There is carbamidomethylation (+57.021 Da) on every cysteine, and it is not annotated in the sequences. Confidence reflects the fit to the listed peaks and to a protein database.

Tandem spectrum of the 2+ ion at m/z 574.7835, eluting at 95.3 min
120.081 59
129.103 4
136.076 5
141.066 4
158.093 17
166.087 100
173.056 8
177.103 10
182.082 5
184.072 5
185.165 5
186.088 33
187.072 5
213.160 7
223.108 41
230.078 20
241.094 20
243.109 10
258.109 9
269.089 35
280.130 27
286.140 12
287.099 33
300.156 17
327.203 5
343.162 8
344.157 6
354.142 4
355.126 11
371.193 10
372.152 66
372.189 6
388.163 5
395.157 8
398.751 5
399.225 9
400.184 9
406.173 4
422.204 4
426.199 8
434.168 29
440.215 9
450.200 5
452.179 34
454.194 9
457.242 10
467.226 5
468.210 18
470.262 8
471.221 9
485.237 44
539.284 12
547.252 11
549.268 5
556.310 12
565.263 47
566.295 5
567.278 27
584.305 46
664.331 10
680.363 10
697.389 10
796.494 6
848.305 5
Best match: NAGEIVIGDGGF
Confidence: 0.99
Alternative assignments: n/a
Molecular formula: C50H77N13O18
Calculated mass: 1147.5510 Da
Share of listed intensity explained: 81%
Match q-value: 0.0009
Protein: Betaine--homocysteine S-methyltransferase 1 (BHMT, Q93088)
Precursor neutral mass: 1147.552 Da
Residues the ladder does not order: N1-A2
Peak identities: 166.087 (y1), 372.152 (b4), 120.081 (immonium F), 565.263 (y6), 584.305 (b6), 485.237 (b5), 223.108 (y2), 452.179 (y5), 186.088 (b2), 287.099 (int(GDGG)), 434.168 (y5-H2O), 567.278 (b6-NH3), 280.130 (y3), 230.078 (int(GDG)), 468.210 (b5-NH3), 158.093 (a2), 300.156 (int(GEI)), 556.310 (a6), 286.140 (int(IGD)), 355.126 (b4-NH3), 547.252 (y6-H2O), 243.109 (b3), 680.363 (b7-NH3), 697.389 (b7), 664.331 (y7), 457.242 (a5), 371.193 (int(AGEI)), 258.109 (int(AGE)), 399.225 (int(GEIV)), 173.056 (int(GD)), 395.157 (y4), 343.162 (int(IGDG)), 213.160 (int(IV)), 344.157 (a4), 185.165 (int(IV-CO)), 467.226 (b5-H2O), 566.295 (b6-H2O), 187.072 (int(GE)), 354.142 (b4-H2O)

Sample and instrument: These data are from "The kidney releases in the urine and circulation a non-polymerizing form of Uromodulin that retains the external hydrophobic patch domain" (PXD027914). The sample material stems from Homo sapiens. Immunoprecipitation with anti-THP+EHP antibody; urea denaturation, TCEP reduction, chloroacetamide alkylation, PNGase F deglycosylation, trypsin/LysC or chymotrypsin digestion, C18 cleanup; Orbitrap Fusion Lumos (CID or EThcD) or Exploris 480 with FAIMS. Sample conditions: method: Orbitrap Fusion Lumos, chymotrypsin digest, EThcD. The peptides come from proteins digested with chymotrypsin. Note that fragmentation was by HCD.